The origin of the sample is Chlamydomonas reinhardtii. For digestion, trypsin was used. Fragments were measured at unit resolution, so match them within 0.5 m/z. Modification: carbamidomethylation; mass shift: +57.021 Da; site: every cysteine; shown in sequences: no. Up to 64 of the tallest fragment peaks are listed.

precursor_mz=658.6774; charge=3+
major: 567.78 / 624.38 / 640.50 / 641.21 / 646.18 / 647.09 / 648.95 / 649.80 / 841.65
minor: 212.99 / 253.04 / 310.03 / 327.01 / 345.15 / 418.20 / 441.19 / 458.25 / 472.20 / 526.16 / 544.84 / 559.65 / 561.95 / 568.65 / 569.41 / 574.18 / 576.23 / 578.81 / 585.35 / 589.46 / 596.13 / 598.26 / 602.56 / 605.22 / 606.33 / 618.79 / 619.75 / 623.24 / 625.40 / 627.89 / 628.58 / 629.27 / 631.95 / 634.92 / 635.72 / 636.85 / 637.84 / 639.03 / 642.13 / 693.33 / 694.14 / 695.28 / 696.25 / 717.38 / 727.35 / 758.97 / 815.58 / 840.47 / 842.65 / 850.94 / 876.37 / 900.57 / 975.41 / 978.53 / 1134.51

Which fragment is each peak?
y3 345.15
y4 458.25
y5 589.46
y6 646.18
y7 717.38
y10 1134.51
y10++ 567.78
y11++ 624.38
b5 472.20
b6 585.35
b8 727.35
b9 840.47
b14++ 693.33
b15++ 758.97
b17++ 850.94
b18++ 900.57

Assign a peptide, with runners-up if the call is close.
* ISAAEIAAICQEAGMLAVR | firm, 99%

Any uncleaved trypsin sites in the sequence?
No, none.

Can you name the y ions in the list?
y3, y4, y5, y6, y7, y10 and y11.

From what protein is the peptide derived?
26S proteasome regulatory subunit 6B homolog (CHLRE_09g402450v5, A0A2K3DCQ1), residues 366 to 384.